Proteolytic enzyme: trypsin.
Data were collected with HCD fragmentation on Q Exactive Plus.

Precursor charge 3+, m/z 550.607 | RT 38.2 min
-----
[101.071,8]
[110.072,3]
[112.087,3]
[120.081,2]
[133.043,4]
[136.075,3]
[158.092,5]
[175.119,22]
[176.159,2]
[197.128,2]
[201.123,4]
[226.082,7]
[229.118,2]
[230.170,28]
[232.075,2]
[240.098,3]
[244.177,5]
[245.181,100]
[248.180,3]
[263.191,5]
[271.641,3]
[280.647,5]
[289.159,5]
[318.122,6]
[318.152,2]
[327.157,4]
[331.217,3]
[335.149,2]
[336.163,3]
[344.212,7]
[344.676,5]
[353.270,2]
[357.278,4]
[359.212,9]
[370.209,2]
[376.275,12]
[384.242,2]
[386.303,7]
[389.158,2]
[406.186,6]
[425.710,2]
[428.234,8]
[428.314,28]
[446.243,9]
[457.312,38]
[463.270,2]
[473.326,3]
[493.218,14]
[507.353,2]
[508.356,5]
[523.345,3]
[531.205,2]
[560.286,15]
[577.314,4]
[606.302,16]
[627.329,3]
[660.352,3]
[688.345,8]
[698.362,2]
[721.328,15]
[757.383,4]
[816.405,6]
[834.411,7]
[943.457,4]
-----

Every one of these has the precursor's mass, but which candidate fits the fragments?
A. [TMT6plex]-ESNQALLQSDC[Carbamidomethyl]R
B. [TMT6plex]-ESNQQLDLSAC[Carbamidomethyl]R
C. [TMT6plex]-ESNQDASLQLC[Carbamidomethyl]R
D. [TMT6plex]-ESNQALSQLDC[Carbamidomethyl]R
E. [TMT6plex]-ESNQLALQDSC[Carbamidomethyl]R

[TMT6plex]-ESNQQLDLSAC[Carbamidomethyl]R, choice B. b and y ions matched in the spectrum: 6 for A, 12 for B, 6 for C, 6 for D and 6 for E.

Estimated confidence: high
What each peak is: whole tag at 230.170 | y1 at 175.119 | y5 at 606.302 | y6 at 721.328 | b3 at 560.286 | y4 at 493.218 | b1 at 359.212 | b2 at 446.243 | b4 at 688.345 | b2-H2O at 428.234 | Q immonium at 101.071 | y7 at 834.411 | y2-NH3 at 318.122 | b5 at 816.405 | y3 at 406.186 | y1-NH3 at 158.092 | C(cam) immonium at 133.043 | a4 at 660.352 | a1 at 331.217 | R-NH3 immonium at 112.087 | y3-NH3 at 389.158 | internal-QQL at 370.209 | y2 at 335.149